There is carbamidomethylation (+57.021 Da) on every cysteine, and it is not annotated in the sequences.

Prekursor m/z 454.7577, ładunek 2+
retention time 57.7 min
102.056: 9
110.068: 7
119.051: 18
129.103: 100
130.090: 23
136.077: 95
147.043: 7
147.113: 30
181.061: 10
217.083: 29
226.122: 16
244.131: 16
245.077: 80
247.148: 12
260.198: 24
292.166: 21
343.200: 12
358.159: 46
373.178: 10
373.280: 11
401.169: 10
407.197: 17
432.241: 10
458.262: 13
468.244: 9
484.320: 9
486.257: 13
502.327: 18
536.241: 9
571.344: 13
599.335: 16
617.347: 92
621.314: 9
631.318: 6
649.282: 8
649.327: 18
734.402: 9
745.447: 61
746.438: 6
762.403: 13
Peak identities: 147.11 -> y1 | 260.20 -> y2 | 373.28 -> y3 | 502.33 -> y4 | 617.35 -> y5 | 745.45 -> y6 | 292.17 -> b2 | 407.20 -> b3 | 536.24 -> b4 | 649.33 -> b5 | 762.40 -> b6 | 129.10 -> y1-H2O | 484.32 -> y4-H2O | 599.34 -> y5-H2O | 631.32 -> b5-H2O | 217.08 -> int DE-CO | 244.13 -> int KD | 245.08 -> int DE | 358.16 -> int DEL | 486.26 -> int KDEL | 102.06 -> Imm-E | 136.08 -> Imm-Y
Sequence: YKDELIK, probability 99%
PTMs: none; Formula: C42H69N9O13; Monoisotopic mass: 907.5015 Da; Mass error: -0.7 ppm; Intensity explained: 78%; Bond coverage: 6 of 6; Precursor neutral mass: 907.501 Da

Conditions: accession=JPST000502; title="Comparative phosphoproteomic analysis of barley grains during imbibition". Experimental condition: organism: Hordeum vulgare; strain: Golden Promise; material: embryo; extract: phosphopeptide enrichment (HAMMOC, titania). For digestion, trypsin was used. Measured on TripleTOF 5600.